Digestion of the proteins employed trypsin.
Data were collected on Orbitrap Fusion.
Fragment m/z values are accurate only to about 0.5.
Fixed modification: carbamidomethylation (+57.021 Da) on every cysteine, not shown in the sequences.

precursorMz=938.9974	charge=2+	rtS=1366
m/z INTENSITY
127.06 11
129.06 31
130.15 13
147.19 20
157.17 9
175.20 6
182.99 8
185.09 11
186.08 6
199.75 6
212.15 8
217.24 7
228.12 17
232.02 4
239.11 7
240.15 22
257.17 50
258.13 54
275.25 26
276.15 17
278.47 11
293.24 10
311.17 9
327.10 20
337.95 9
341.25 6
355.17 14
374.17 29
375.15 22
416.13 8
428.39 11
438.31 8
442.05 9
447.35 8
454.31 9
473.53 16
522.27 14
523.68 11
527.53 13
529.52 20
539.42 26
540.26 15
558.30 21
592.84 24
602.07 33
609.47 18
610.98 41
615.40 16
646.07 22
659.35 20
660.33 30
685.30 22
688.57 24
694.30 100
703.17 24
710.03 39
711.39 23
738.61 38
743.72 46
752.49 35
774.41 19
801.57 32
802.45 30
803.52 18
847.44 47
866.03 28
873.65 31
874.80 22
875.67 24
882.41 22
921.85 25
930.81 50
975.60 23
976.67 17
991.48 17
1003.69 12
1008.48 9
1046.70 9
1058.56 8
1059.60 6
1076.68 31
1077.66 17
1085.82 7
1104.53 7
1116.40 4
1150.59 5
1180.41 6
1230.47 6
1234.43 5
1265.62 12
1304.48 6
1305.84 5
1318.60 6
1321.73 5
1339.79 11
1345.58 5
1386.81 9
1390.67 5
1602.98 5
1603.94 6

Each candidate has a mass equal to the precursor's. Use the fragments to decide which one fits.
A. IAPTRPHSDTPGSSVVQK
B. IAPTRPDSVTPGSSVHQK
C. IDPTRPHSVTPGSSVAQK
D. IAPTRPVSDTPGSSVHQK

A, peptide IAPTRPHSDTPGSSVVQK.

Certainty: 0.99
Ions assigned: y1 (147.19), a2 (157.17), b2 (185.09), y2-18 (257.17), y2 (275.25), y3 (374.17), y4 (473.53), b5 (539.42), b14(2+) (703.17), b15(2+) (752.49), y8 (801.57), y16(2+) (847.44), b17(2+) (866.03), y17-18(2+) (873.65), b9 (975.60), b9 13C (976.67), b10-18 (1058.56), b10 (1076.68), b10 13C (1077.66), y11 (1104.53), y13-17 (1321.73), b14-18 (1386.81), b16 (1602.98), b16 13C (1603.94)